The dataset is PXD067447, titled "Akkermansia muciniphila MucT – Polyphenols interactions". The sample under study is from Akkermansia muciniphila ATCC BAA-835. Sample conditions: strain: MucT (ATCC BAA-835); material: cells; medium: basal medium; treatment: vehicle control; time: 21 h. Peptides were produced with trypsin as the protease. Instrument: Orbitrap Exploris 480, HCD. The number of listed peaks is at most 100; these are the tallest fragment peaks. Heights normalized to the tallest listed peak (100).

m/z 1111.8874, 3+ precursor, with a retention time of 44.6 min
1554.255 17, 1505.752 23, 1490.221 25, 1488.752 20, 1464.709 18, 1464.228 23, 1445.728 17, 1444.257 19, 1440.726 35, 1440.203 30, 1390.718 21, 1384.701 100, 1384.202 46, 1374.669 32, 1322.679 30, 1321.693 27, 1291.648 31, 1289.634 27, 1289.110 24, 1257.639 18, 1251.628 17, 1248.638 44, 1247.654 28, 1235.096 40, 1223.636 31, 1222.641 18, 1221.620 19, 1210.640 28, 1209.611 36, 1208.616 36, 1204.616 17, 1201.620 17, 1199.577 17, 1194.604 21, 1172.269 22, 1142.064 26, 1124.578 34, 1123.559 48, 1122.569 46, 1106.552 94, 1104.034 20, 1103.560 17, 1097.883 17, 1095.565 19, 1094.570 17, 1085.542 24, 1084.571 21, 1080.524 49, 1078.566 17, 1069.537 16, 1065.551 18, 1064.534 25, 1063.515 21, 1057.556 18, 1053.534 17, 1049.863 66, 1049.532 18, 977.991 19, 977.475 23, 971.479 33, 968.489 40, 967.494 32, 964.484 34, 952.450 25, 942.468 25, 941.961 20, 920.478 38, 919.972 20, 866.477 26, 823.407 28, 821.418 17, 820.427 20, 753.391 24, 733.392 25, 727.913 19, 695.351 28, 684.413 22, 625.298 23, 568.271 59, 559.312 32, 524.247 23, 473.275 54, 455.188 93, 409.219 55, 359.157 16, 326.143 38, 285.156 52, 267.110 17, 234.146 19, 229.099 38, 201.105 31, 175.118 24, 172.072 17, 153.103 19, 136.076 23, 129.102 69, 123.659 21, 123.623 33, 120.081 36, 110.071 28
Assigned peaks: 455.188 [b4] | 568.271 [b5] | 409.219 [y3] | 285.156 [int. LNG] | 1080.524 [y8] | 1248.638 [b12-H2O] | 920.478 [b9-NH3] | 326.143 [b3] | 1208.616 [y9] | 1209.611 [y9 isotope] | 120.081 [imm(F)] | 1374.669 [y24-H2O^2+] | 110.071 [imm(H)] | 823.407 [y6] | 1321.693 [y10] | 866.477 [b8] | 952.450 [y7] | 175.118 [y1] | 753.391 [b7] | 524.247 [y4] | 625.298 [b6] | 1063.515 [b20^2+]
Sequence: TSHEIGKIADITDDTLNGMIKQEWLDSFR - near certain
Modifications: none
Molecular formula: C145H229N39O49S
Precursor mass error: +1.7 ppm
Explained intensity: 28%
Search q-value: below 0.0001
Observed mass: 3332.640 Da